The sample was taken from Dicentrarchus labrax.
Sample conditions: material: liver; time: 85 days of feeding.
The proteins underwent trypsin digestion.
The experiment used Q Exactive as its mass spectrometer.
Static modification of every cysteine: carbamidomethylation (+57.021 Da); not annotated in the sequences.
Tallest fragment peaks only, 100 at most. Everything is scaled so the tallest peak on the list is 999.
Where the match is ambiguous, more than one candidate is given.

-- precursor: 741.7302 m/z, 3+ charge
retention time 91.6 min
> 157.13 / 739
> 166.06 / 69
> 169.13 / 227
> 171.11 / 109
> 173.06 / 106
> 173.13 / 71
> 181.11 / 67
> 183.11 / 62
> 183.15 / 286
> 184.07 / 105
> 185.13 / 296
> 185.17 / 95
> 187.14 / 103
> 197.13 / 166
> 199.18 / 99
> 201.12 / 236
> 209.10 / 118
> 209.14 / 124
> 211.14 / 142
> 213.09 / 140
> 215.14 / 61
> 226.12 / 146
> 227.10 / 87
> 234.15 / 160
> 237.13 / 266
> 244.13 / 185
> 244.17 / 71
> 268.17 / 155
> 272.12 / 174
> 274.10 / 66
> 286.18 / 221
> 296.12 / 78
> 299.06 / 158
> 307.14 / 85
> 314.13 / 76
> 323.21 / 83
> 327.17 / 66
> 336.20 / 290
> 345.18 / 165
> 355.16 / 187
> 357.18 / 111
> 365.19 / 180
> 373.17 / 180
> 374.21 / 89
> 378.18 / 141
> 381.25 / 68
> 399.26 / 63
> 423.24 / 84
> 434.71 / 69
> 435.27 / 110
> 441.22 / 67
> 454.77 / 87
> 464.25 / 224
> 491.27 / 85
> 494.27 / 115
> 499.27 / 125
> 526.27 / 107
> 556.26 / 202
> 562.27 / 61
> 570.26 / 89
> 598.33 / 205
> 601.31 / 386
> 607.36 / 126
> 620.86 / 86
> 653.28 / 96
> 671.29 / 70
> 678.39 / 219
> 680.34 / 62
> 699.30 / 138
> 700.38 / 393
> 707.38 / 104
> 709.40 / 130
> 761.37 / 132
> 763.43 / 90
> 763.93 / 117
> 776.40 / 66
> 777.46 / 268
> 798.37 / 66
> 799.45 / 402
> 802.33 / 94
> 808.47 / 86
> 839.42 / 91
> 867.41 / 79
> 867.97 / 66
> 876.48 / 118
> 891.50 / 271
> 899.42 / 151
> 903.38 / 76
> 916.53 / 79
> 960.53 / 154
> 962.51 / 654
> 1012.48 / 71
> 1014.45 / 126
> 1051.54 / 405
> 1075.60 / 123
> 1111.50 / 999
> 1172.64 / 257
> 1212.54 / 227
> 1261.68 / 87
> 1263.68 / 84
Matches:
  AITIAHAVNCPLYVVHVMSK, 0.99
Chemical formula: C100H163N27O26S2 | Precursor error: -0.7 ppm | Cleavages seen: 16 of 19 | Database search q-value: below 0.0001 | Measured neutral mass: 2222.169 Da | Residues the ladder does not order: A1-I2, A5-H6, S19-K20
Marked peaks:
mz,ion
157.13,a2
185.13,b2
234.15,y2
268.17,b3-18
286.18,b3
336.20,int(VVH)
365.19,y3
374.21,int(PLY)
381.25,b4-18
399.26,b4
423.24,int(TIAH)
435.27,int(VVHV)
464.25,y4
499.27,int(YVVH)
526.27,b10^2
601.31,y5
607.36,b6
678.39,b7
700.38,y6
709.40,int(PLYVVH)
777.46,b8
799.45,y7
891.50,b9
962.51,y8
1051.54,b10
1075.60,y9
1172.64,y10
1261.68,b12